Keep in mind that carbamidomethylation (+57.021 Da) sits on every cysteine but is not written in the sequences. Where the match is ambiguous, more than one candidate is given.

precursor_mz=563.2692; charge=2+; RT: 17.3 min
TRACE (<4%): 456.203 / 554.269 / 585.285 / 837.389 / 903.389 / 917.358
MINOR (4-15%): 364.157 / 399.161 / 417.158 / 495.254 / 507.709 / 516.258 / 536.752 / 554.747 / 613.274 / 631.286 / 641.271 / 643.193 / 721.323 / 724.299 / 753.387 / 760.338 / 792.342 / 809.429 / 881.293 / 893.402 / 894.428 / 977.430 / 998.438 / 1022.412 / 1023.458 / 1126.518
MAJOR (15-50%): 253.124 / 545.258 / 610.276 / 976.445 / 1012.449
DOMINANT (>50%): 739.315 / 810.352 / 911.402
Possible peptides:
  LTTAEDIEPH: 99%
Molecular formula: C48H76N12O19
Monoisotopic mass: 1124.5350 Da
Explained intensity: 68%
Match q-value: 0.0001
Organism: Periconia digitata
Annotation:
ion	m/z
y2	253.124
y3-H2O	364.157
internal-TAED	417.158
y8 2+	456.203
y4	495.254
b5	516.258
precursor-H2O 2+	554.269
precursor-NH3 2+	554.747
y5	610.276
b6-H2O	613.274
b6	631.286
y6	739.315
y7-H2O	792.342
y7	810.352
y8-H2O	893.402
y8	911.402
y9	1012.449

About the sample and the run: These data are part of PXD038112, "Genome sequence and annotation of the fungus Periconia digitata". Sample: Periconia digitata. Sample details: strain: Y3 (CNCM I-4278); material: mycelium. Enzyme used for proteolysis: trypsin. Acquisition was done on timsTOF Pro.